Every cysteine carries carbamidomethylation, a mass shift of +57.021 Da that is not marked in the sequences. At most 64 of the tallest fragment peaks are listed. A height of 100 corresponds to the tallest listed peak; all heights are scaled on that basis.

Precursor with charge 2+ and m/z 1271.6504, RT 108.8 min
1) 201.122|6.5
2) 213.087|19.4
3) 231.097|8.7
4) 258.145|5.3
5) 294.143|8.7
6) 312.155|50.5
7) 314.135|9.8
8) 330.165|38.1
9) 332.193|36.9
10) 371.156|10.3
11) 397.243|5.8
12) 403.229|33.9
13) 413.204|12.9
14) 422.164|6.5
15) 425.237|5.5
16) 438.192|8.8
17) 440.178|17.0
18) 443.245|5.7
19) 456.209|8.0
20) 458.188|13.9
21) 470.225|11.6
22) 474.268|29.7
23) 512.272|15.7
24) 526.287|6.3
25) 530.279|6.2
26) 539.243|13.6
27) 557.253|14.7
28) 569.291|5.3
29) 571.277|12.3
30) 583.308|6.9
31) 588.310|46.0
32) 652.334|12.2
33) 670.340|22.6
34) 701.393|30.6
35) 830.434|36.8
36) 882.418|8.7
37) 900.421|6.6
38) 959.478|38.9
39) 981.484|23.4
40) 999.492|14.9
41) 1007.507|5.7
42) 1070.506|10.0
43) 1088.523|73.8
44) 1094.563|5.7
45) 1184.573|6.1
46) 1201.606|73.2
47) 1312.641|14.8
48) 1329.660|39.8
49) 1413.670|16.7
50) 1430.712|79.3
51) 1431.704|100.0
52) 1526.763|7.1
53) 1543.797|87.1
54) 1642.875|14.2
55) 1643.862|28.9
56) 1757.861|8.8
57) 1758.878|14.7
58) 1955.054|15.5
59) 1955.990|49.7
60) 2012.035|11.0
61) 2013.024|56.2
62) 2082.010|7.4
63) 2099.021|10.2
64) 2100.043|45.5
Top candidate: ETVLSGPTDVITQLEEELNAAGQK, near certain, 99%
PTMs: none; Formula: C108H180N28O42; Precursor mass error: +2.1 ppm; Share of listed intensity explained: 83%; Cleavages seen: 18 of 23; Order not shown by the fragments: E1-T2, P7-D9, G22-K24
Explained peaks: 201.12 [int TV], 213.09 [b2-H2O], 231.10 [b2], 258.15 [y2-NH3], 312.16 [b3-H2O], 314.14 [int PTD], 330.17 [b3], 332.19 [y3], 371.16 [int GPTD], 403.23 [y4], 413.20 [int PTDV], 425.24 [b4-H2O], 443.25 [b4], 474.27 [y5], 512.27 [b5-H2O], 526.29 [int PTDVI], 530.28 [b5], 569.29 [b6-H2O], 571.28 [y6-NH3], 588.31 [y6], 701.39 [y7], 830.43 [y8], 882.42 [b9-H2O], 900.42 [b9], 959.48 [y9], 981.48 [b10-H2O], 999.49 [b10], 1070.51 [y10-H2O], 1088.52 [y10], 1094.56 [b11-H2O], 1184.57 [y11-NH3], 1201.61 [y11], 1312.64 [y12-NH3], 1329.66 [y12], 1413.67 [y13-NH3], 1430.71 [y13], 1431.70 [y13 isotope], 1526.76 [y14-NH3], 1543.80 [y14], 1642.88 [y15], 1955.99 [y18], 2013.02 [y19], 2082.01 [y20-H2O], 2100.04 [y20]

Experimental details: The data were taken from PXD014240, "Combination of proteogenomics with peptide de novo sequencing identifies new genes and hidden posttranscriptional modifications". This sample is of Sordaria macrospora origin. Peptides were generated by digestion with trypsin.